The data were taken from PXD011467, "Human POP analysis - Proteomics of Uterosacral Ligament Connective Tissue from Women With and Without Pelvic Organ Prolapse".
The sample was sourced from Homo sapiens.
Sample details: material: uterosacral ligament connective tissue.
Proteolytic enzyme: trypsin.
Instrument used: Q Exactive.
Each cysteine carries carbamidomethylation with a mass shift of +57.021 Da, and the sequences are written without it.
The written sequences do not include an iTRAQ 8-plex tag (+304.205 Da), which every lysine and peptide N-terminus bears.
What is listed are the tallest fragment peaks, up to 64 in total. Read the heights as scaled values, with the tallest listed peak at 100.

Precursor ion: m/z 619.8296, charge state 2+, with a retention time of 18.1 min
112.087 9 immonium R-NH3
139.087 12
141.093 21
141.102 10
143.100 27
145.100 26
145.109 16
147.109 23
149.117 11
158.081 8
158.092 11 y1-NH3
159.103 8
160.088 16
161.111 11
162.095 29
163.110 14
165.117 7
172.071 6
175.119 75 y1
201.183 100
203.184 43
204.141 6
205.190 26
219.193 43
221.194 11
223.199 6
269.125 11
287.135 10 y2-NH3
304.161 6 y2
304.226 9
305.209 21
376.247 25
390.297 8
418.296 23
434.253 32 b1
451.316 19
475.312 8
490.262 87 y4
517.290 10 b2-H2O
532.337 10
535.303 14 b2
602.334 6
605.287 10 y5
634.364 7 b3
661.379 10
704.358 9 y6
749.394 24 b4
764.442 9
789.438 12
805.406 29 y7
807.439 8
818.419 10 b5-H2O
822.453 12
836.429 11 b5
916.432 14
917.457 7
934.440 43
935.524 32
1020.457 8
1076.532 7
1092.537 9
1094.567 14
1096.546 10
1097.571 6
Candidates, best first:
  ETVDSVER (confidence 99%)
PTMs: only the fixed ones; Calculated mass: 1237.6457 Da; Precursor error: -0.8 ppm; Bond coverage: 7 of 7; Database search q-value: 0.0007; Protein match: Laminin subunit beta-1 (LAMB1, P07942); Precursor neutral mass: 1237.645 Da